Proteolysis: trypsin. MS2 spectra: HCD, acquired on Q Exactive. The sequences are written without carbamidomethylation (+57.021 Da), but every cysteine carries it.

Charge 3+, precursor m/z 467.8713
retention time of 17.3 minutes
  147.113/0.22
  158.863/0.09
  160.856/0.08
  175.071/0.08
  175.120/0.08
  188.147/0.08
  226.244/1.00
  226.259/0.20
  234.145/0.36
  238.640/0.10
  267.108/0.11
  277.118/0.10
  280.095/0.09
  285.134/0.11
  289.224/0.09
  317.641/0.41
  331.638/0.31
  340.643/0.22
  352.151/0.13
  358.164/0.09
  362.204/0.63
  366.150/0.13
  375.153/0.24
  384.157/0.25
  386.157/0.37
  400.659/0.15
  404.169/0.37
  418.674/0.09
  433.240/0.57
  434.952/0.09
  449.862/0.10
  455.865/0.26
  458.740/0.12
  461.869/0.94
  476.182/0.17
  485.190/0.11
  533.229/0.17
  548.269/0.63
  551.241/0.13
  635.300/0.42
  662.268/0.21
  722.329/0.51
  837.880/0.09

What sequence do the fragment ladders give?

The precursor appears at m/z 467.8713 with charge 3+; its neutral mass is 1400.592 Da.

Take water plus a proton (19.018) as the start and read the y series from the C-terminus:
y1 147.113: +128.095 = K
y2 234.145: +87.032 = S
y(n) 362.204: +128.059 = possibly Q, or A + G (order not shown)
y(n) 433.240: +71.036 = A
y(n) 548.269: +115.029 = D
y(n) 635.300: +87.031 = S
y(n) 722.329: +87.029 = S
Subtracting the last y ion from MH+: 679.27 = a gap, not read here

b series, N-terminal end first, starting from the mass of a proton (1.007):
b2 267.108: +266.101 = possibly E + H (order not shown)
b3 404.169: +137.061 = H
b4 551.241: +147.072 = F

Across the two ladders, b 551.241 to the complement of y 722.329: 129.04 = E

The steps fix [266.101]HFESSDA[128.059]SK, where a mass stands for residues that they leave open.

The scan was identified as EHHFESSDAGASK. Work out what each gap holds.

266.101: EH, 266.102 by calculation
128.059: GA, 128.059 by calculation
Its calculated mass is 1400.596 Da, and the precursor gives 1400.592.

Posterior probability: 99%
Peak labels:
y1: 147.113
int. SS: 175.071
y2: 234.145
b2: 267.108
int. FE: 277.118
int. HF: 285.134
b5-18(2+): 331.638
b5(2+): 340.643
y4: 362.204
b6-18(2+): 375.153
b6(2+): 384.157
b3-18: 386.157
b3: 404.169
b7-18(2+): 418.674
y5: 433.240
prec-18(3+): 461.869
b8-18(2+): 476.182
b8(2+): 485.190
b4-18: 533.229
y6: 548.269
b4: 551.241
y7: 635.300
b5-18: 662.268
y8: 722.329